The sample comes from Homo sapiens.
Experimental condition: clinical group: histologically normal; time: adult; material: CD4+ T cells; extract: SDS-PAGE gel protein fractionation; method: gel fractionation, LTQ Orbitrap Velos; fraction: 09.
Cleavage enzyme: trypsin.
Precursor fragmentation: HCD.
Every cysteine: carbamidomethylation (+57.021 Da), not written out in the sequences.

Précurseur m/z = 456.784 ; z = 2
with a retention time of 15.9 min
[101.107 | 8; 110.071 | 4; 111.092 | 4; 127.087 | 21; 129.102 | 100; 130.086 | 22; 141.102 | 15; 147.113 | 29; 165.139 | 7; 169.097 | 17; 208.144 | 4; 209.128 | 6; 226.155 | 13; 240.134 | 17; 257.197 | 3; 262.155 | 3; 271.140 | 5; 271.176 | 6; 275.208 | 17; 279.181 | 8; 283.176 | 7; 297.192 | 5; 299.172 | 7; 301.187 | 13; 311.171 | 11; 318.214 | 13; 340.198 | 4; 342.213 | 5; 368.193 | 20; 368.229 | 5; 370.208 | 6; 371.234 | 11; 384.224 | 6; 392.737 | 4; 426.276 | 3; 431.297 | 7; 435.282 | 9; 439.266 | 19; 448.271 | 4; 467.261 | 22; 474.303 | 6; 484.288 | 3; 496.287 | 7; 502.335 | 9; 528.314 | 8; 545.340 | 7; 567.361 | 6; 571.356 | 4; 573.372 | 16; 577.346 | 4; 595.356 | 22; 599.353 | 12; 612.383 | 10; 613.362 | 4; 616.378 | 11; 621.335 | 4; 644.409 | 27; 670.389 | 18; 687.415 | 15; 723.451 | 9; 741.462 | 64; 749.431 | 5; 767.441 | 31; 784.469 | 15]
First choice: KPAAAAGAKK
Estimated probability: 0.85
PTMs: none; Monoisotopic mass: 911.5553 Da; Intensity explained: 52%; Backbone bonds with an ion: 7 of 9
Labelled peaks: 147.113 y1, 275.208 y2, 474.303 y5, 545.340 y6, 616.378 y7, 687.415 y8, 784.469 y9, 392.737 y9²⁺, 226.155 b2, 297.192 b3, 368.229 b4, 439.266 b5, 129.102 y1-H2O, 130.086 y1-NH3, 257.197 y2-H2O, 528.314 y6-NH3, 599.353 y7-NH3, 670.389 y8-NH3, 767.441 y9-NH3, 384.224 y9-NH3²⁺, 208.144 b2-H2O, 209.128 b2-NH3, 279.181 b3-H2O, 621.335 b8-NH3, 311.171 b8-NH3²⁺, 749.431 b9-NH3, 101.107 a1, 448.271 p-NH3²⁺, 240.134 int. PAA, 271.140 int. AAAG